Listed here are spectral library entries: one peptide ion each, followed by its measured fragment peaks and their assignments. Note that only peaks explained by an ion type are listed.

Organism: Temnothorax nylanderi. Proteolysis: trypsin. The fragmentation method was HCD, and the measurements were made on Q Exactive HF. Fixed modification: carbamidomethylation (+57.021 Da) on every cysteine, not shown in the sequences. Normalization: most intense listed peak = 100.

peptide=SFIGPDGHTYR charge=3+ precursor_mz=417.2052
(136.08,4) <imm Y>
(143.12,5) <int(IG-CO)>
(155.08,7) <int(GP)>
(171.11,11) <int(IG)>
(175.12,17) <y_1>
(185.09,3) <int(PD-CO)>
(207.11,100) <a_2>
(213.09,6) <int(PD)>
(235.11,17) <b_2>
(270.11,5) <int(GPD)>
(279.64,3) <y_4-H2O^2+>
(288.65,2) <y_4^2+>
(317.16,10) <y_5^2+>
(327.13,3) <int(GPDG)>
(338.18,4) <y_2>
(374.67,4) <y_6^2+>
(414.19,6) <y_7-H2O^2+>
(423.20,24) <y_7^2+>
(439.23,12) <y_3>
(442.70,10) <y_8-H2O^2+>
(451.71,44) <y_8^2+>
(576.29,6) <y_4>
(633.31,27) <y_5>
(731.32,4) <y_6-NH3>
(748.34,31) <y_6>
(845.39,5) <y_7>
(902.42,10) <y_8>
Certainty: 0.99